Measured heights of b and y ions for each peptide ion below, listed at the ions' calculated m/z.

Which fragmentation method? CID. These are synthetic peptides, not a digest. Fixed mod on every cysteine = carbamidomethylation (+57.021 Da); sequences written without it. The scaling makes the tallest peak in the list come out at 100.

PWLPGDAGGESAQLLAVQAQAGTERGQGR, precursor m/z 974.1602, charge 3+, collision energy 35
(1319.17,14) [y27^2+]  (1262.63,100) [y26^2+]  (1214.10,3) [y25^2+]  (1185.59,2) [y24^2+]  (1128.08,13) [y23^2+]  (1092.56,7) [y22^2+]  (666.32,2) [b6]  (397.22,6) [b3]  (284.14,3) [b2]

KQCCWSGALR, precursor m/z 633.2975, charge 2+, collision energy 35
(1137.49,51) [y9]  (1091.48,12) [b9]  (1009.43,100) [y8]  (978.39,6) [b8]  (907.35,3) [b7]  (850.33,19) [b6]  (849.40,40) [y7]  (763.30,5) [b5]  (689.37,30) [y6]  (577.22,4) [b4]
(569.25,34) [y9^2+]  (546.24,4) [b9^2+]  (505.22,10) [y8^2+]  (503.29,41) [y5]  (489.70,2) [b8^2+]  (425.67,5) [b6^2+]  (417.19,9) [b3]  (416.26,39) [y4]  (382.15,2) [b5^2+]  (359.24,9) [y3]
(288.20,6) [y2]  (257.16,5) [b2]

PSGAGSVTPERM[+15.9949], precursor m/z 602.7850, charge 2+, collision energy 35
(1107.51,11) [y11]  (1039.52,3) [b11]  (1020.48,26) [y10]  (963.46,8) [y9]  (892.42,53) [y8]  (883.42,5) [b10]  (835.40,24) [y7]  (748.37,36) [y6]  (657.32,20) [b8]  (649.30,94) [y5]
(556.27,17) [b7]  (554.26,8) [y11^2+]  (548.25,100) [y4]  (520.26,32) [b11^2+]  (510.74,7) [y10^2+]  (457.20,9) [b6]  (451.20,3) [y3]  (370.17,10) [b5]  (322.15,6) [y2]  (313.15,16) [b4]
(242.11,8) [b3]  (185.09,4) [b2]